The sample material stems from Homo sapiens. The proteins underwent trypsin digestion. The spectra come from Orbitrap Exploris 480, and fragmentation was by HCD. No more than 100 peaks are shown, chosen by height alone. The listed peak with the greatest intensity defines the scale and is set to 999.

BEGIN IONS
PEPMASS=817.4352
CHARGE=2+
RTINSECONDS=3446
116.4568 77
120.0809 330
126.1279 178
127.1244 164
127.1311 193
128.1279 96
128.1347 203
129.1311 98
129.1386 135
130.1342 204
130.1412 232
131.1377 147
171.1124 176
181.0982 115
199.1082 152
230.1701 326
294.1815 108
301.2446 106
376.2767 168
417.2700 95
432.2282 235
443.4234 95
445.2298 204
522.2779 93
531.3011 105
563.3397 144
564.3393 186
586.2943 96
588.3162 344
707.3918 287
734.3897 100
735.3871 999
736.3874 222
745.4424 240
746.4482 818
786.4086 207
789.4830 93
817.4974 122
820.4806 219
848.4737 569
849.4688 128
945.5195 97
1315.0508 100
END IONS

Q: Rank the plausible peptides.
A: {"[TMT6plex]-SDVGFLPPFPTLD": "99%"}

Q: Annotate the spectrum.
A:
m/z 445.23: y4
m/z 786.41: y7
m/z 432.23: b2
m/z 531.30: b3
m/z 588.32: b4
m/z 735.39: b5
m/z 848.47: b6
m/z 945.52: b7
m/z 707.39: a5
m/z 820.48: a6
m/z 171.11: internal-PT-CO
m/z 181.10: internal-PT-H2O
m/z 199.11: internal-PT
m/z 120.08: Imm-F
m/z 230.17: intact tag
m/z 126.13: tag reporter
m/z 127.12: tag reporter
m/z 127.13: tag reporter
m/z 128.13: tag reporter
m/z 128.13: tag reporter
m/z 129.13: tag reporter
m/z 129.14: tag reporter
m/z 130.13: tag reporter
m/z 130.14: tag reporter
m/z 131.14: tag reporter
m/z 736.39: b5 iso1

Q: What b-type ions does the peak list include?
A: b2, b3, b4, b5, b6 and b7.

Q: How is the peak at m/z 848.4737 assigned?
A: The annotation at m/z 848.4737 is b6, which stands for the first 6 residues (SDVGFL), charge 1+.

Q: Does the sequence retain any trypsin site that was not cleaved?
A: None were missed.

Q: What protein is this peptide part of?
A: Afamin (AFM, P43652), residues 131 to 143.